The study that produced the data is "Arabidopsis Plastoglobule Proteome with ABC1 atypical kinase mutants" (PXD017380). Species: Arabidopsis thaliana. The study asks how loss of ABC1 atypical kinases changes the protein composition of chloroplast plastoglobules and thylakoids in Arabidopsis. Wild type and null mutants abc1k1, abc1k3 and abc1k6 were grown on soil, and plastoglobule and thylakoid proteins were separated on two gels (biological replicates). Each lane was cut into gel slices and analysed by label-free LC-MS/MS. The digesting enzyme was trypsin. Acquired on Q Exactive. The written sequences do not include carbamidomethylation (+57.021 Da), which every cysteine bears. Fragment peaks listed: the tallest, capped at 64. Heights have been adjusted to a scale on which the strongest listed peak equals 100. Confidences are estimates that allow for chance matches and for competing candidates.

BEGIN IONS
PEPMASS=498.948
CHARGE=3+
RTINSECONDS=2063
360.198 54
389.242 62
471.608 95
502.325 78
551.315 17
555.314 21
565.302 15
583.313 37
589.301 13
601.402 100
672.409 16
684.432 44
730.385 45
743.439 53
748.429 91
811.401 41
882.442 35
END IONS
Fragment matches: {"int(M[+15.9949]VL)": 360.198, "y3": 389.242, "y4": 502.325, "b5-NH3": 583.313, "y5": 601.402, "y6-CH4SO": 684.432, "b6-NH3": 730.385, "y6": 748.429}
Peptide matches:
  QKTELFM[+15.9949]VLIEK - 90%
Molecular formula: C68H115N15O20S
Theoretical neutral mass: 1493.8164 Da
Share of listed intensity explained: 63%
Residues the ladder does not order: Q1-F6, I10-K12